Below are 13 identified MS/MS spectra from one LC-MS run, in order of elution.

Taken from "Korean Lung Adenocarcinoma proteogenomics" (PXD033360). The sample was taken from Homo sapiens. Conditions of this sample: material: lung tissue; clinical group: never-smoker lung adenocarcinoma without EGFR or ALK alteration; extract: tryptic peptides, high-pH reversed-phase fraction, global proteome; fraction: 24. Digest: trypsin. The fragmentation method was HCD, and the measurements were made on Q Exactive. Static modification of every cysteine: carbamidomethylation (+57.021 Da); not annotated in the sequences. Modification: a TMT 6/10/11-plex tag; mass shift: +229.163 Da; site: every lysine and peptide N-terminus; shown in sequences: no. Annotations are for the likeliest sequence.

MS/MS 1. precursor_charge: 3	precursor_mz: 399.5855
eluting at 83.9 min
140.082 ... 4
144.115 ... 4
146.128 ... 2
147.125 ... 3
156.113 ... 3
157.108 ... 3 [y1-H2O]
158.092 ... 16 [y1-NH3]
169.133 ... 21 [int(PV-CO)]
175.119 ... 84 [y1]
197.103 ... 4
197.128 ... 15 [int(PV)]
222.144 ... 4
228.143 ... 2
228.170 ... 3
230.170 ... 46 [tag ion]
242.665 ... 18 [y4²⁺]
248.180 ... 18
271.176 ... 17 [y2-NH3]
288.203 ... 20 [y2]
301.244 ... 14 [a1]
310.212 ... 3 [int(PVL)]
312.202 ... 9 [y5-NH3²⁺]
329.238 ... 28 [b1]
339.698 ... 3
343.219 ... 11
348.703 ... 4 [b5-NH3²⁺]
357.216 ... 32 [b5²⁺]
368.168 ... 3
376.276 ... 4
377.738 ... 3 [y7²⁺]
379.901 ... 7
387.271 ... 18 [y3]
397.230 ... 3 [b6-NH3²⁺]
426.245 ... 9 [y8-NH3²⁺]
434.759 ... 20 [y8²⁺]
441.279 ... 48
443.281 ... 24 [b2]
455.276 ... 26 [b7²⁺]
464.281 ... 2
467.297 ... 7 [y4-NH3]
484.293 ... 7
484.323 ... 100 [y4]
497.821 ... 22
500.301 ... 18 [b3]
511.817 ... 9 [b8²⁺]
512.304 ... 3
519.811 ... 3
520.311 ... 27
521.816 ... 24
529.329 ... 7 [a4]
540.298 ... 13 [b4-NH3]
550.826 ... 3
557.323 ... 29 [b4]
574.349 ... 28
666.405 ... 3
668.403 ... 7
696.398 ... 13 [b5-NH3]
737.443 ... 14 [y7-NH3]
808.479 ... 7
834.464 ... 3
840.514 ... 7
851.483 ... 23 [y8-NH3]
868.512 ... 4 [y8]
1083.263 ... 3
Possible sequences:
1) VNGGRPVLR (prob. 0.99)

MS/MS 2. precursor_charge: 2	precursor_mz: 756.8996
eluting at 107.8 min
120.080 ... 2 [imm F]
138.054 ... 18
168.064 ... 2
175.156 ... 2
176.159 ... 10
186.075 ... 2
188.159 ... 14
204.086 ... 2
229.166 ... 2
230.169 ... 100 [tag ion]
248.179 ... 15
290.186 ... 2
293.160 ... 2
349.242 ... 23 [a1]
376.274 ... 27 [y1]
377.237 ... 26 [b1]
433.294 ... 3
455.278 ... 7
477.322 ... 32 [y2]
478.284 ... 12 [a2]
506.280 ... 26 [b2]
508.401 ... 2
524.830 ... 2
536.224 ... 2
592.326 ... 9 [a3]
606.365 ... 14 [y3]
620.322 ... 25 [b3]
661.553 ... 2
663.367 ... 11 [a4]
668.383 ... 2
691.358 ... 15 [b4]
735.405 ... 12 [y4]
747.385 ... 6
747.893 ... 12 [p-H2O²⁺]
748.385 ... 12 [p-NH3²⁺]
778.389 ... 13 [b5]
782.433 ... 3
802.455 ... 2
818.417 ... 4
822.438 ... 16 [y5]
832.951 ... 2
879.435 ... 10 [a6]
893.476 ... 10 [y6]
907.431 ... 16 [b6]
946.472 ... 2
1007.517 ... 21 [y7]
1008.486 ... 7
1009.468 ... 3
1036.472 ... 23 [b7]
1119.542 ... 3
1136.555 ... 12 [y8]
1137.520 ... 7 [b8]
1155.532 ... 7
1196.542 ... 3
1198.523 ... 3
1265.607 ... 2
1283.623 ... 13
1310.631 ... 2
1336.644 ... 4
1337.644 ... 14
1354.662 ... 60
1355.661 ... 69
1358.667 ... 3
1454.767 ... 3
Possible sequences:
1) FENASEETK (prob. 0.99)

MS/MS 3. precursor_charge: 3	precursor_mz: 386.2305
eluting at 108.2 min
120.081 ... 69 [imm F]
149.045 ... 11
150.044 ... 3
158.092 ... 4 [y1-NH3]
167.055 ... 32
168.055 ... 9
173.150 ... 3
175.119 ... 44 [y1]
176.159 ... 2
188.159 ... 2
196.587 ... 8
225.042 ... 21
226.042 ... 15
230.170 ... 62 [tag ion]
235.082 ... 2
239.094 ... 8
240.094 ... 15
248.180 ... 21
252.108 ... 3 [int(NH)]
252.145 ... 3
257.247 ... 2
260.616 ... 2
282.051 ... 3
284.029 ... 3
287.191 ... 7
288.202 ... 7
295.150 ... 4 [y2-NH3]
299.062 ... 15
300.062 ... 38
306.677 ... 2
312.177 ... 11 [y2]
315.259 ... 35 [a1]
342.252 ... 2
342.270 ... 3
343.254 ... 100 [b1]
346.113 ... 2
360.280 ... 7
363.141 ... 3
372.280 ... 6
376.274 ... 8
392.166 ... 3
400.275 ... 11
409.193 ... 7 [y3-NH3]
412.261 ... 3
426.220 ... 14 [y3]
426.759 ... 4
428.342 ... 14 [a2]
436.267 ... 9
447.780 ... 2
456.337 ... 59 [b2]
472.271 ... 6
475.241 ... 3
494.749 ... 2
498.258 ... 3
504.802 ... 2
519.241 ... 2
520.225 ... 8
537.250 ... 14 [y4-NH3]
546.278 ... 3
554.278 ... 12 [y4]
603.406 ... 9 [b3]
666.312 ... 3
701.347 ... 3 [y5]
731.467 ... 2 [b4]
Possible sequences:
1) LIFQNHR (prob. 0.99)

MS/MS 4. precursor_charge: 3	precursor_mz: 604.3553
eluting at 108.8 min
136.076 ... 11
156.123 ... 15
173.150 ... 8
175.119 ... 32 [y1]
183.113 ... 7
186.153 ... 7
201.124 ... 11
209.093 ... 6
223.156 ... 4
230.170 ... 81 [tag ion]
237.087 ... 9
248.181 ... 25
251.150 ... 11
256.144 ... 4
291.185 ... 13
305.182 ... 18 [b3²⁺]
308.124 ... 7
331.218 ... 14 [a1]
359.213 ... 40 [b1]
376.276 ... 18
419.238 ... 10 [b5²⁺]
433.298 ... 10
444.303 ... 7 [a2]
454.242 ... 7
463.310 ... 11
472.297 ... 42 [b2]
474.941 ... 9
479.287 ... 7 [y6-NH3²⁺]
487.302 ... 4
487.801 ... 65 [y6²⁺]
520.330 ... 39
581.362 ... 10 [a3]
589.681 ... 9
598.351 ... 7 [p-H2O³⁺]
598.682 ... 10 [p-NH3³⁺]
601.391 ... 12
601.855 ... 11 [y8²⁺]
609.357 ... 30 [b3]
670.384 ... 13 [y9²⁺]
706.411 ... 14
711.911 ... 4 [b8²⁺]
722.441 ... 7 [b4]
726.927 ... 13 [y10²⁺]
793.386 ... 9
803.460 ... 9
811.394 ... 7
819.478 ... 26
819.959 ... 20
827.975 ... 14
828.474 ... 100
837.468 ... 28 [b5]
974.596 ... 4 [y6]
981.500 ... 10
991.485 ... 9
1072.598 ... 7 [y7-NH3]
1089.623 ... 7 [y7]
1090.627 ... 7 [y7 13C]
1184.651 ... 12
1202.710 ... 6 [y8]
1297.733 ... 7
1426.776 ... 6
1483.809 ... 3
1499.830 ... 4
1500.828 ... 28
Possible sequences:
1) ELHLDNNKLTR (prob. 0.99)

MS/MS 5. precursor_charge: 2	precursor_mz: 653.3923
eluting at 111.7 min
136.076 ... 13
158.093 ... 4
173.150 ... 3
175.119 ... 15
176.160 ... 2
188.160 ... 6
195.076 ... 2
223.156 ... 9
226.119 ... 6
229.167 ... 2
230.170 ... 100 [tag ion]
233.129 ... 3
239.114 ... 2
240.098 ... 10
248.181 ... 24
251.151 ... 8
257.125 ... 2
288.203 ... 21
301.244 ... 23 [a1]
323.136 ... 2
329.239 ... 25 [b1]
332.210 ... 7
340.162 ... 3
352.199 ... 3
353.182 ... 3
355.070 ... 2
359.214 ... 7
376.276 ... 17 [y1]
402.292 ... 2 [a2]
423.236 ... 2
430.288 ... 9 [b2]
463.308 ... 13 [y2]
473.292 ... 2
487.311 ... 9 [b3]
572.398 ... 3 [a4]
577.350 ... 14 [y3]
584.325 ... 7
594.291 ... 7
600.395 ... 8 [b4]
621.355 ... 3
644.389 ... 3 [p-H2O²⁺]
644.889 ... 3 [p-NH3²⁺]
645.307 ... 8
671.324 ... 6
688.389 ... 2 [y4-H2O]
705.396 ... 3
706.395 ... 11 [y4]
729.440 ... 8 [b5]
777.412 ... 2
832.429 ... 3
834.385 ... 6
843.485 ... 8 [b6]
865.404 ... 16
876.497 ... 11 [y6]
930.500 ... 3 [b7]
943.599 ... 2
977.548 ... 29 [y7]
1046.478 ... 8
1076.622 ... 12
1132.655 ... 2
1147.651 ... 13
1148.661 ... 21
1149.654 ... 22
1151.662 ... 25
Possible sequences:
1) VTGLENSK (prob. 0.99)

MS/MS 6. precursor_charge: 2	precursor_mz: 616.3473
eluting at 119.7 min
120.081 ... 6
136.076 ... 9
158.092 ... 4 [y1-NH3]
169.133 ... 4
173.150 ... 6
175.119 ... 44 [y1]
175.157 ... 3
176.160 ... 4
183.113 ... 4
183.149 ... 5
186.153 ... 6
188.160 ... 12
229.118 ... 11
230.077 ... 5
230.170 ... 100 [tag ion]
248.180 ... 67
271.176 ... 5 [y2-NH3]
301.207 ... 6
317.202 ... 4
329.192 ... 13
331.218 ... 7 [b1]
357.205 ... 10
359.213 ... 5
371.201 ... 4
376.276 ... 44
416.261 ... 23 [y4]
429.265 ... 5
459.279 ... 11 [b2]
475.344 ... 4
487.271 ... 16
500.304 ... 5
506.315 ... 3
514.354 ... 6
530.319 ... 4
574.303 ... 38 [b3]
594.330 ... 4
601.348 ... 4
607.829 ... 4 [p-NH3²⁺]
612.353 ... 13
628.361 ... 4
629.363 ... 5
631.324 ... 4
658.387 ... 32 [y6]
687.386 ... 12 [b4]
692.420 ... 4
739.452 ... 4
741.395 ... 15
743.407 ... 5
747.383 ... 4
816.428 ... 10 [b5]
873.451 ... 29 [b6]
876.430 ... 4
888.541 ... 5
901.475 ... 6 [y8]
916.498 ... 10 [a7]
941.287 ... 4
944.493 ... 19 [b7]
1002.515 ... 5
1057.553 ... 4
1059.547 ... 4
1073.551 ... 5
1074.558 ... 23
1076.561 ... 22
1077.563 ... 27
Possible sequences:
1) TQDLEGALR (prob. 0.99)

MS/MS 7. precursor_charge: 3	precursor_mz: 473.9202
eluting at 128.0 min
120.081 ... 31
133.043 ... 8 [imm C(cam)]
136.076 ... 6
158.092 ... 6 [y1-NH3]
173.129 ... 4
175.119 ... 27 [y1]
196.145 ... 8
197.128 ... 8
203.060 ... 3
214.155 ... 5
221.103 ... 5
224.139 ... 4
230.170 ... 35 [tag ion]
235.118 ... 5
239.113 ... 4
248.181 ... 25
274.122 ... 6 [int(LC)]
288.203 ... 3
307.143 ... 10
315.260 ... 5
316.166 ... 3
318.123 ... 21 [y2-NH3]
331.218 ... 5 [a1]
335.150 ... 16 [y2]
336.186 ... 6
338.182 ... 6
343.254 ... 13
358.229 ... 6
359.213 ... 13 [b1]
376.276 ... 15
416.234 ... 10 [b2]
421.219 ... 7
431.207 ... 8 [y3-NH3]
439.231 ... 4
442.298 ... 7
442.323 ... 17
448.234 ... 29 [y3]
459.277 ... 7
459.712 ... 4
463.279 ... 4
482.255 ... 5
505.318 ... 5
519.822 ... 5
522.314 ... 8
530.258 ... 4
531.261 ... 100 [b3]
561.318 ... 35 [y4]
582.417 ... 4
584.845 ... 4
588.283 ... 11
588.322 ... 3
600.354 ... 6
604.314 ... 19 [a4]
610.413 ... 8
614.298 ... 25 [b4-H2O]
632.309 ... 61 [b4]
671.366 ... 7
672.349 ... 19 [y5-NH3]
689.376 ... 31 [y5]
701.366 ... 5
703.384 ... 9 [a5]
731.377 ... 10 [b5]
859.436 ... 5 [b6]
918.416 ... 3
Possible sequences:
1) EGDTVQLLCR (prob. 0.99)

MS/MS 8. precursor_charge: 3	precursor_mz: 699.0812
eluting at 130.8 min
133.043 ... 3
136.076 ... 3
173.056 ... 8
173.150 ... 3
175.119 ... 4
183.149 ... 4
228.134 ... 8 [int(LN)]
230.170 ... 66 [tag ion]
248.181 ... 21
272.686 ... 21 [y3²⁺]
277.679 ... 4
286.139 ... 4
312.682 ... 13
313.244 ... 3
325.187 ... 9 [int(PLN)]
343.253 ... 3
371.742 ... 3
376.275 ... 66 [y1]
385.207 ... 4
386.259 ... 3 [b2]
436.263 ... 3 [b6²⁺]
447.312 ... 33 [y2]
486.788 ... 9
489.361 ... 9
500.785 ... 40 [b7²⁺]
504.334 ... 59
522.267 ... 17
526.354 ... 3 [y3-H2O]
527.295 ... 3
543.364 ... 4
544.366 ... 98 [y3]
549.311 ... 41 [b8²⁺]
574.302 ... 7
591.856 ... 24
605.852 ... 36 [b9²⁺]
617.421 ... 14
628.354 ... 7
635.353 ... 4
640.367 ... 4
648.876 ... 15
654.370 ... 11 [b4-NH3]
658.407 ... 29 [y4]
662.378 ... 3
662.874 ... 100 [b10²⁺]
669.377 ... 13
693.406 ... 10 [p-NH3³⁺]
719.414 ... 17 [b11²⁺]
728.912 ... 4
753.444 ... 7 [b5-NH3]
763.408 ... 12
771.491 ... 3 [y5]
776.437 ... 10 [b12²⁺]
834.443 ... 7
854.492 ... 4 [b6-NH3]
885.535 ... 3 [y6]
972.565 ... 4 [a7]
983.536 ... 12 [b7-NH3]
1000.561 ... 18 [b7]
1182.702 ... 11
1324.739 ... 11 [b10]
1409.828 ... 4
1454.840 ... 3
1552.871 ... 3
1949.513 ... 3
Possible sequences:
1) GVREVTEPLNLNPAK (prob. 0.99)

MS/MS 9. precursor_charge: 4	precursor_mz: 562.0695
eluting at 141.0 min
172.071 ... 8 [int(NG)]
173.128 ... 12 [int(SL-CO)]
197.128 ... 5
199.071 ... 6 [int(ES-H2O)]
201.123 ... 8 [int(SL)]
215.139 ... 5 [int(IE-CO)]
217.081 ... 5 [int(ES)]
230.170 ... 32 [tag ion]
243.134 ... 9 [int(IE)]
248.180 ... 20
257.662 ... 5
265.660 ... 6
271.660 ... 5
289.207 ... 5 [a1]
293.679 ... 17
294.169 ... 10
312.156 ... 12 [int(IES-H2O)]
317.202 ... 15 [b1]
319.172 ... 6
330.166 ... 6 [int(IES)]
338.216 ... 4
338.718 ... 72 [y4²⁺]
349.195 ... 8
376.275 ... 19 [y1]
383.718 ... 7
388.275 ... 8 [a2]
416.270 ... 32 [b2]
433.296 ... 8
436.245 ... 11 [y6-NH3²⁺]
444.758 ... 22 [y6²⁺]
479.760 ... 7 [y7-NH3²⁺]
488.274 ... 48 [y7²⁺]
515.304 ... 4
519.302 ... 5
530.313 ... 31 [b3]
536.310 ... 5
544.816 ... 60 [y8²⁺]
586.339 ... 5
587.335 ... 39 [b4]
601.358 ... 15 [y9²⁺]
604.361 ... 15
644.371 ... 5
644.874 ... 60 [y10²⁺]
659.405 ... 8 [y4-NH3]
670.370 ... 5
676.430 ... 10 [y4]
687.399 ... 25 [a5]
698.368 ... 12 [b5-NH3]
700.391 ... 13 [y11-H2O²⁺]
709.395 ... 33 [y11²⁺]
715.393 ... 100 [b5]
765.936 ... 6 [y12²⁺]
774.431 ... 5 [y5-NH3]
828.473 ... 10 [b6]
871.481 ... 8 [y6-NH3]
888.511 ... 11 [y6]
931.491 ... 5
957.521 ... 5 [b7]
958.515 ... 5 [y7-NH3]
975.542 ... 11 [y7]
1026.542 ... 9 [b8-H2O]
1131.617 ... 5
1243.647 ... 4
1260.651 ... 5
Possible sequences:
1) SVNGQIESLISPDGSRK (prob. 0.99)

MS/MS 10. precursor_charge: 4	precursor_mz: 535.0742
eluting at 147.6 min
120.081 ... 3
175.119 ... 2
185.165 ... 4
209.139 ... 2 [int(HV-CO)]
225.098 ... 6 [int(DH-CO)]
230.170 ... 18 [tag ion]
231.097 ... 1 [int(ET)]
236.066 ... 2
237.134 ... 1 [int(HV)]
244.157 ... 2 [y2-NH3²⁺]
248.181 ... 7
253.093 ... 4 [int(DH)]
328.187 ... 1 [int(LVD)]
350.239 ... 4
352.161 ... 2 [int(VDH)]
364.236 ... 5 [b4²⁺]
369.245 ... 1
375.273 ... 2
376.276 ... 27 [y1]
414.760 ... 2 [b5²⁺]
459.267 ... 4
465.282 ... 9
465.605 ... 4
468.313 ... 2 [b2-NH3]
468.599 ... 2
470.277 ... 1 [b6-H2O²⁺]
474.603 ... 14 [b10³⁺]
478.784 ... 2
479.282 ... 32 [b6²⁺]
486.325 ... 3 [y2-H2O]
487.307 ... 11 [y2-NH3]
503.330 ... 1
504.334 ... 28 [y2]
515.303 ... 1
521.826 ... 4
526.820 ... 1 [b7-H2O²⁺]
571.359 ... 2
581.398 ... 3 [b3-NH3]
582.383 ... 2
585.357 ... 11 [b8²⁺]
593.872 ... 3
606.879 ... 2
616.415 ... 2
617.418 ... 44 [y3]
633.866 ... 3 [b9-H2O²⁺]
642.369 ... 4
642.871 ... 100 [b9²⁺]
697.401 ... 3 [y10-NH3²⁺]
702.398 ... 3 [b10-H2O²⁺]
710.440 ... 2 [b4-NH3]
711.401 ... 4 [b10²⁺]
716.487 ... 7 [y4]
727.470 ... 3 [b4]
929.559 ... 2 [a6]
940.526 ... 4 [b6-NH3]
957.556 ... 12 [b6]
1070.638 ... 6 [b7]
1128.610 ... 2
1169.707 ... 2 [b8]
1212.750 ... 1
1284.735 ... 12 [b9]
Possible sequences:
1) RVLETELVDHVLQK (prob. 0.99)

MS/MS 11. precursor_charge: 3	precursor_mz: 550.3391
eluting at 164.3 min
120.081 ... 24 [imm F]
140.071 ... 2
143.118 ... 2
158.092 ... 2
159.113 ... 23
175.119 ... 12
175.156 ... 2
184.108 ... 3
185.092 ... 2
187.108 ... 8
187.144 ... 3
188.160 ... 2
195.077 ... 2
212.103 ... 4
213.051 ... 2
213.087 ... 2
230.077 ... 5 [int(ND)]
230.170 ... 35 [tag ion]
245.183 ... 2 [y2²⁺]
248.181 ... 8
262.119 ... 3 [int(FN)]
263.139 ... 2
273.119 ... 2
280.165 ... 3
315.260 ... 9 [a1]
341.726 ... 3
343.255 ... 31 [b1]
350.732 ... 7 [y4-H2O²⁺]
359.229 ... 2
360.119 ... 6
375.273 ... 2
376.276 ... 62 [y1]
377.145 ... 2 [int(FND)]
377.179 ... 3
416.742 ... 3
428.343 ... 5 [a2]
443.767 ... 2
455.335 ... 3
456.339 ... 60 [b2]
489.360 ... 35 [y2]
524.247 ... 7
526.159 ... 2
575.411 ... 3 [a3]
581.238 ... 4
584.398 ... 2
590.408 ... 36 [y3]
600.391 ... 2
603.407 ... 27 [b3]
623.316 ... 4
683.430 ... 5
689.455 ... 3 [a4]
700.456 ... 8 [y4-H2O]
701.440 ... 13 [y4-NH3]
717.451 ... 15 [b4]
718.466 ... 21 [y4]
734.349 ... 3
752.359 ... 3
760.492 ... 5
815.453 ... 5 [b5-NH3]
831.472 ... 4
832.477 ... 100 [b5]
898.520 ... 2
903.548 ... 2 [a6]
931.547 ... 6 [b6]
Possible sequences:
1) LLFNDVQTLK (prob. 0.99)

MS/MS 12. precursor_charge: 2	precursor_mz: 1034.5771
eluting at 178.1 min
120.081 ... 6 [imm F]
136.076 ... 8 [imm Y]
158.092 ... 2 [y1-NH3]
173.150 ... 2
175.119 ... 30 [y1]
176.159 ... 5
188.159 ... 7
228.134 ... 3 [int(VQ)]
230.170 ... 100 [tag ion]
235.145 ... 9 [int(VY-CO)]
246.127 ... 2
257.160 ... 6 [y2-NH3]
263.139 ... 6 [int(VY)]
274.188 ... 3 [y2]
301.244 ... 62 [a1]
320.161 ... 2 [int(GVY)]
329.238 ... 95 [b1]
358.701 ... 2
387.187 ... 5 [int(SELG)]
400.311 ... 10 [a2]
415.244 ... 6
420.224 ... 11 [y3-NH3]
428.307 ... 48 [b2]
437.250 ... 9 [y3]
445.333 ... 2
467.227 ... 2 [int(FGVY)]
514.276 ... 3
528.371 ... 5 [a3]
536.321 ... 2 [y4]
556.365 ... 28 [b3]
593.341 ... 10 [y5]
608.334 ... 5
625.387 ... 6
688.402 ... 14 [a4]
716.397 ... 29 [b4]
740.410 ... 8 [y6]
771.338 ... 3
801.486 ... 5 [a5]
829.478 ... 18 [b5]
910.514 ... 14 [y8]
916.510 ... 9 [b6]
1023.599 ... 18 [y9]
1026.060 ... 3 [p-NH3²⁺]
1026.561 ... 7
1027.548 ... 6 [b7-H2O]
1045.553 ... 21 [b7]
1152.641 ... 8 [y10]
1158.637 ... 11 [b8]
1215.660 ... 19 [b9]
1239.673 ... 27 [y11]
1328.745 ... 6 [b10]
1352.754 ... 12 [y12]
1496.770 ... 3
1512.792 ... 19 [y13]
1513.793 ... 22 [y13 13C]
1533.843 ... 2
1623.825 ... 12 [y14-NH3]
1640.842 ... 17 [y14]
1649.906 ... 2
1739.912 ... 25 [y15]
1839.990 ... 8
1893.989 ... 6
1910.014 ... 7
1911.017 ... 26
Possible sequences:
1) VVQCISELGIFGVYVR (prob. 0.99)

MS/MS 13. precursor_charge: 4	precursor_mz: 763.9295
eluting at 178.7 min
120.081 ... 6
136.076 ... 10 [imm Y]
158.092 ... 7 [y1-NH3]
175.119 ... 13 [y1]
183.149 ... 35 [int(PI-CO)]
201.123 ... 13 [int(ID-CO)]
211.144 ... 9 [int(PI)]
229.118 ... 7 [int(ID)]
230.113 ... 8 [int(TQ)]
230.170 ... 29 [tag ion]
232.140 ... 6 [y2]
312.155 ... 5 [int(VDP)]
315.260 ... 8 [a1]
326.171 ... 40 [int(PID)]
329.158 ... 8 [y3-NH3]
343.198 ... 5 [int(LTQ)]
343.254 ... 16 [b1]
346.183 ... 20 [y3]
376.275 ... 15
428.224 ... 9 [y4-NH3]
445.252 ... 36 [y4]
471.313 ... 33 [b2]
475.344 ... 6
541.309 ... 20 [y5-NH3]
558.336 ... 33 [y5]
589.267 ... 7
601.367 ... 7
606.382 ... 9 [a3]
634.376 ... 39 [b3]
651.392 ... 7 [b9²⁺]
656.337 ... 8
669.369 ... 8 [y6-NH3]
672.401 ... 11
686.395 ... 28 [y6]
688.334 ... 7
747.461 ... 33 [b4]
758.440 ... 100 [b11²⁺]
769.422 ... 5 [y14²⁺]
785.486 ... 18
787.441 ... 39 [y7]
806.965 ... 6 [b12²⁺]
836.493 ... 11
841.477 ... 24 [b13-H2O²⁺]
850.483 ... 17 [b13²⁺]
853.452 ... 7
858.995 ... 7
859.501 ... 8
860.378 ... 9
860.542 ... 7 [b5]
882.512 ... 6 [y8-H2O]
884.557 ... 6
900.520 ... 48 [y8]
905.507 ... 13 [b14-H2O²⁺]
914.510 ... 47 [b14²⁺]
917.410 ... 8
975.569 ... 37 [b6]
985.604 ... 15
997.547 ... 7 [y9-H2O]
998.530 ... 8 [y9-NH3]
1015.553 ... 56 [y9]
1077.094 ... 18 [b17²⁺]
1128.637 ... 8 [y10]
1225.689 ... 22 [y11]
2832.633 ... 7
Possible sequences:
1) LQYLIDLGRVDPSQPIDLTQLVNGR (prob. 0.99)